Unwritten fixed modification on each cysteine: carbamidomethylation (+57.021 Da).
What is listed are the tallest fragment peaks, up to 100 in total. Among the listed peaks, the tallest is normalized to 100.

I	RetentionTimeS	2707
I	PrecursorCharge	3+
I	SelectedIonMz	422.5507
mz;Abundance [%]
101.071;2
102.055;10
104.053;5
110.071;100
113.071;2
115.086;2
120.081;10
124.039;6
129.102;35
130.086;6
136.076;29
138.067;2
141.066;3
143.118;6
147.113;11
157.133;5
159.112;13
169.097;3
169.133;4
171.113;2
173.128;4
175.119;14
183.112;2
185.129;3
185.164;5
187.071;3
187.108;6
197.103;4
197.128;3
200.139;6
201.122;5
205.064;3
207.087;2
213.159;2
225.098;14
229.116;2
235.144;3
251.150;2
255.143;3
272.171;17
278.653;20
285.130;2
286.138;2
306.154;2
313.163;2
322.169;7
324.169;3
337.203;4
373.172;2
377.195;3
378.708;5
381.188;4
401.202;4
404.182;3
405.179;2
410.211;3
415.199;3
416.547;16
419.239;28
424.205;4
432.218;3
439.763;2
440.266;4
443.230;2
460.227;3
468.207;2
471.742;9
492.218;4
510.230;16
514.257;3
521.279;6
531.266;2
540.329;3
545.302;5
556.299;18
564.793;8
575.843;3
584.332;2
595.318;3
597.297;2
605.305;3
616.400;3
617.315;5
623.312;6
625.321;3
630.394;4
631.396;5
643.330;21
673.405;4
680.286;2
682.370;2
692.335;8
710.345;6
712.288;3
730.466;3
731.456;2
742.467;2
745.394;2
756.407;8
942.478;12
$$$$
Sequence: HSVGELSHFPR
Confidence: 99%
Modified residues: none
Monoisotopic mass: 1264.6313 Da
Precursor mass error: -0.8 ppm
Matched intensity: 65%
Bonds covered: 10 of 10
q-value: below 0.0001
Observed mass: 1264.630 Da
Stretches of unproven order: none
Marked peaks: 102.06 = imm(E) | 110.07 = imm(H) | 120.08 = imm(F) | 159.11 = int. SV-CO | 169.10 = int. SV-H2O | 173.13 = int. LS-CO | 175.12 = y1 | 183.11 = int. LS-H2O | 187.07 = int. GE | 187.11 = int. SV | 197.10 = a2 | 201.12 = int. LS | 207.09 = b2-H2O | 225.10 = b2 | 255.14 = y2-NH3 | 272.17 = y2 | 278.65 = y4(2+) | 286.14 = int. VGE | 306.15 = b3-H2O | 313.16 = y5-H2O(2+) | 322.17 = y5(2+) | 324.17 = b3 | 373.17 = int. SVGE | 378.71 = y6(2+) | 381.19 = b4 | 415.20 = b8-H2O(2+) | 416.55 = parent-H2O(3+) | 419.24 = y3 | 424.21 = b8(2+) | 443.23 = y7(2+) | 471.74 = y8(2+) | 492.22 = b5-H2O | 510.23 = b5 | 521.28 = y9(2+) | 556.30 = y4 | 564.79 = y10(2+) | 595.32 = a6 | 605.31 = b6-H2O | 623.31 = b6 | 625.32 = y5-H2O | 643.33 = y5 | 692.34 = b7-H2O | 710.35 = b7 | 756.41 = y6 | 942.48 = y8

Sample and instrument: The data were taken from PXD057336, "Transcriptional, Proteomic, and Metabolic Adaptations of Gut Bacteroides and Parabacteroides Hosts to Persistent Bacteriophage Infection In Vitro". Enzyme: trypsin. Measured on Orbitrap Exploris 480 (HCD).